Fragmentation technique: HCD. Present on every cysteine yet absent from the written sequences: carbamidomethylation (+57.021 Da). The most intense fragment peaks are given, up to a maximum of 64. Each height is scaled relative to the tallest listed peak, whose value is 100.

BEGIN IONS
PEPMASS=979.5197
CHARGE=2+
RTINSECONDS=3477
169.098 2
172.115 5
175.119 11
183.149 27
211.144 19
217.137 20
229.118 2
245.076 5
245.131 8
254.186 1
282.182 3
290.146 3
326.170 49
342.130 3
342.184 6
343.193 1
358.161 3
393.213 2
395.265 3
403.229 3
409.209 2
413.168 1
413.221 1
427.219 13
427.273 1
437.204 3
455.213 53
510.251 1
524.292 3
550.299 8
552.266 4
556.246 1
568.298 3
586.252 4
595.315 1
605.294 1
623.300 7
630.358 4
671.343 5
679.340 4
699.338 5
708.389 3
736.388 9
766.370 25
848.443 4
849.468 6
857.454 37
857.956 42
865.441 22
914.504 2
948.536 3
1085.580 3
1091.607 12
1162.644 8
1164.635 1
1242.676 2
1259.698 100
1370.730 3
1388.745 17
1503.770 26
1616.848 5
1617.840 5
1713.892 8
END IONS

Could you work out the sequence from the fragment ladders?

At charge 2+, a precursor m/z of 979.5197 gives a neutral mass of 1957.025 Da.

y ladder, starting at 19.018 for water plus a proton, read from the C-terminus:
y1 175.119: +156.101 = R
y2 290.146: +115.027 = D
y3 403.229: +113.083 = L/I
y4 550.299: +147.070 = F
y5 679.340: +129.041 = E
y6 766.370: +87.030 = S
y7 865.441: +99.071 = V
y9 1091.607: +226.166 = a gap consistent with L/I + L/I
y10 1162.644: +71.037 = A
y11 1259.698: +97.054 = P
y12 1388.745: +129.047 = E
y13 1503.770: +115.025 = D
y14 1616.848: +113.078 = L/I
y15 1713.892: +97.044 = P
Between the last y ion and the whole peptide (MH+): 244.14 = a gap, perhaps F + P, or L/I + M

For the b series, read from the N-terminus and start from a proton (1.007):
b2 245.131: +244.124 = a gap, perhaps F + P, or L/I + M
b3 342.184: +97.053 = P
b ion 699.338: +357.154 = a stretch that the mass alone does not identify

These singly charged ions give only part of the sequence: <gap 244.124>PLDEPA<gap 226.166>VSEFLDR. I and L are not distinguished.

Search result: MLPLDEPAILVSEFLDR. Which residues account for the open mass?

244.124 Da is ML, whose residues add up to 244.125.
226.166 Da is IL, whose residues add up to 226.168.
Calculated mass 1957.023 Da; observed 1957.025 Da.

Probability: 0.99
Identified fragments: 175.12 -> y1 +R, 290.15 -> y2 +D, 403.23 -> y3 +L, 550.30 -> y4 +F, 679.34 -> y5 +E, 766.37 -> y6 +S, 865.44 -> y7 +V, 1091.61 -> y9 +IL, 1162.64 -> y10 +A, 1259.70 -> y11 +P, 630.36 -> y11²⁺, 1388.75 -> y12 +E, 1503.77 -> y13 +D, 1616.85 -> y14 +L, 1713.89 -> y15 +P, 857.45 -> y15²⁺, 245.13 -> b2 +ML, 342.18 -> b3 +P, 699.34 -> b6 +LDE, 1242.68 -> y11-NH3, 1370.73 -> y12-H2O, 848.44 -> y15-H2O²⁺, 217.14 -> a2, 671.34 -> a6, 169.10 -> int. PA, 183.15 -> int. LP-CO, 211.14 -> int. LP, 229.12 -> int. LD, 245.08 -> int. DE, 282.18 -> int. PAI, 326.17 -> int. PLD, 342.13 -> int. DEP, 358.16 -> int. LDE, 395.27 -> int. PAIL, 413.17 -> int. DEPA, 455.21 -> int. PLDE, 552.27 -> int. PLDEP, 623.30 -> int. PLDEPA, 857.96 -> y15²⁺ iso1, 1617.84 -> y14 iso1